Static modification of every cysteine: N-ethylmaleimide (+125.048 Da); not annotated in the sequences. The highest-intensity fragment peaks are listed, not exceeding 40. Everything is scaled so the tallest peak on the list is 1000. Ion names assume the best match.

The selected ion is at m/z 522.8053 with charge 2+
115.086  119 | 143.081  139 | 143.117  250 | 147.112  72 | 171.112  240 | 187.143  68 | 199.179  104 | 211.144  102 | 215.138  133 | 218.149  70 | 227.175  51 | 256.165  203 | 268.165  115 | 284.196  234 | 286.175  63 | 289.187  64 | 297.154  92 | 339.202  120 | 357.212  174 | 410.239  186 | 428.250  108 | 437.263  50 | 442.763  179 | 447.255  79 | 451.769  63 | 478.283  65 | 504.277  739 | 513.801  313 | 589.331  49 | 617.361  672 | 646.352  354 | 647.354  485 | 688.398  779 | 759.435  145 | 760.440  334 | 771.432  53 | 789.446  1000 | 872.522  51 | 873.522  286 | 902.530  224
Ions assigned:
115.09  a2
143.08  b2
143.12  LG-CO internal
147.11  y1
171.11  LG internal
187.14  LT-CO internal
215.14  LT internal
218.15  y2
256.17  b3
268.17  ALT-H2O internal
286.18  ALT internal
289.19  y3
339.20  b4-H2O
357.21  b4
410.24  b5-H2O
428.25  b5
442.76  y10-H2O²⁺
447.26  y5
451.77  y10²⁺
478.28  y11-H2O²⁺
504.28  y6
513.80  precursor-H2O²⁺
617.36  y7
688.40  y8
771.43  y9-H2O
789.45  y9
902.53  y10
Possible identities:
- AALTALGSAAAK, confident, 99%
Modified residues: none
Calculated mass: 1043.5975 Da
Precursor error: -1.4 ppm
Backbone bonds with an ion: 9 of 11
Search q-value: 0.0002
Precursor neutral mass: 1043.596 Da

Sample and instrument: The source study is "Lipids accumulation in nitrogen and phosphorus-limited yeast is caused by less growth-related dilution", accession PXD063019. Organisms in this study: Yarrowia lipolytica and Rhodotorula toruloides. Protease for the digest: trypsin. Fragment ions were generated by HCD.